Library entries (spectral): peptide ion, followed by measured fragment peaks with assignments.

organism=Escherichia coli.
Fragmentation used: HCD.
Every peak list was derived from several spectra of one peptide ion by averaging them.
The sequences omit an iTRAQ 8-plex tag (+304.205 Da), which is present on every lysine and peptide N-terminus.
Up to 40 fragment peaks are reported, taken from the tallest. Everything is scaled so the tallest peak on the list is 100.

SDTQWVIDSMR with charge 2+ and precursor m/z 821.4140
393.193 100 = y3, 175.120 68 = y1, 1337.623 62, 201.184 61, 507.271 43 = b2,
166.102 42, 219.194 41, 1135.565 36 = y9, 110.072 26, 736.380 25 = b4,
259.094 23, 145.101 22, 205.191 21, 147.109 21, 159.092 21 = imm W,
163.098 20, 143.100 20, 157.098 20, 451.319 19, 139.087 19,
392.243 18 = b1, 203.184 18, 323.221 18, 223.202 18, 906.452 17 = y7,
922.454 17 = b5, 149.117 17, 163.112 16, 1250.597 16 = y10, 159.105 16,
305.211 15 = tag ion, 145.111 14, 812.410 13 = precursor-H2O++, 1499.721 13, 221.195 13,
374.232 13, 158.093 13 = y1-NH3, 141.103 12, 141.094 12, 165.118 12
ID confidence: confident

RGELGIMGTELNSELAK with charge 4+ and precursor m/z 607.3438
674.864 100 = b10++, 522.354 99 = y2, 451.316 86 = y1, 102.056 62 = imm E, 601.337 50 = b9-H2O++,
465.788 48 = b6++, 559.819 45 = b8++, 635.438 41 = y3, 201.184 40, 219.194 38,
531.308 34 = b7++, 610.343 34 = b9++, 665.859 33 = b10-H2O++, 930.567 26 = b6, 104.053 25 = imm M,
409.245 21 = b5++, 731.407 20 = b11++, 451.790 19, 205.191 18, 817.483 18 = b5,
217.083 18 = int SE, 788.428 17 = b12++, 223.201 17, 203.184 17, 202.083 16 = int NS,
184.072 16 = int NS-H2O, 660.867 15, 221.195 15, 902.573 13 = a6, 596.346 13,
305.210 12 = tag ion, 228.135 12 = int LN, 110.072 11, 199.072 11 = int SE-H2O, 588.333 11,
149.117 11, 141.066 10, 147.109 10, 1061.607 10 = b7, 143.100 10
ID confidence: confident

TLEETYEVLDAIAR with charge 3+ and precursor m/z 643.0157
136.076 100 = imm Y, 545.306 33 = y5, 430.280 29 = y4, 658.392 28 = y6, 102.056 28 = imm E,
175.120 24 = y1, 166.102 23, 757.463 22 = y7, 648.384 21 = b3, 777.432 20 = b4,
519.344 19 = b2, 860.468 19 = b5-H2O, 886.505 17 = y8, 878.477 16 = b5, 406.259 16 = b1,
259.095 14 = int EE, 1170.589 13 = b7, 451.316 12, 201.184 12, 308.090 11,
305.210 9 = tag ion, 219.193 9, 293.113 8 = int YE, 237.124 8 = int TY-CO, 300.155 8 = int LDA,
1049.565 8 = y9, 265.120 8 = int TY, 388.247 7, 201.124 7 = int EV-CO, 160.089 7,
185.166 6, 205.190 6, 229.117 6 = int EV, 163.100 6, 110.072 4,
1041.542 4 = b6, 246.157 4 = y2, 101.072 4, 359.240 4 = y3, 1171.575 4 = b7 13C
ID confidence: confident

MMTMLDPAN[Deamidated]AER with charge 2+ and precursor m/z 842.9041
658.318 100 = y6, 375.200 77 = y3, 175.120 50 = y1, 201.184 38, 436.252 36 = b1,
166.102 32, 219.194 30, 1027.494 25 = b6, 490.227 22 = y4, 305.210 22 = tag ion,
451.316 21, 145.101 21, 163.099 20, 136.076 17, 147.108 17,
259.094 17, 205.191 15, 143.100 14, 1380.593 14, 567.295 13 = b2,
203.184 13, 139.087 11, 404.280 11, 141.103 11, 149.117 11,
141.094 11, 163.112 11, 223.202 11, 145.110 10, 157.098 10,
668.340 9 = b3, 160.088 9, 162.095 8, 221.194 8, 102.056 8 = imm E,
110.072 8, 261.101 8, 408.258 7 = a1, 1249.558 7 = y11, 284.125 7 = int DPA
ID confidence: confident

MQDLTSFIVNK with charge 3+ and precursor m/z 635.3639
451.320 100 = y1, 201.185 70, 219.195 66, 679.341 64 = b3, 259.095 64,
261.102 51, 565.365 48 = y2, 110.073 44, 159.093 40, 664.434 36 = y3,
305.213 36 = tag ion, 962.496 34 = b6-H2O, 136.077 31, 145.101 28, 436.256 24 = b1,
143.101 21, 205.192 21, 147.109 20, 141.104 20, 223.203 19,
323.223 18, 792.427 17 = b4, 221.196 16, 736.421 16, 1109.569 16 = b7-H2O,
129.104 15, 175.121 15, 104.054 15 = imm M, 139.088 15, 203.185 15,
101.072 14 = imm Q, 102.056 14, 980.515 13 = b6, 103.055 12, 166.103 12,
163.112 12, 149.118 12, 130.066 12, 145.111 12, 452.331 11 = y1 13C
ID confidence: confident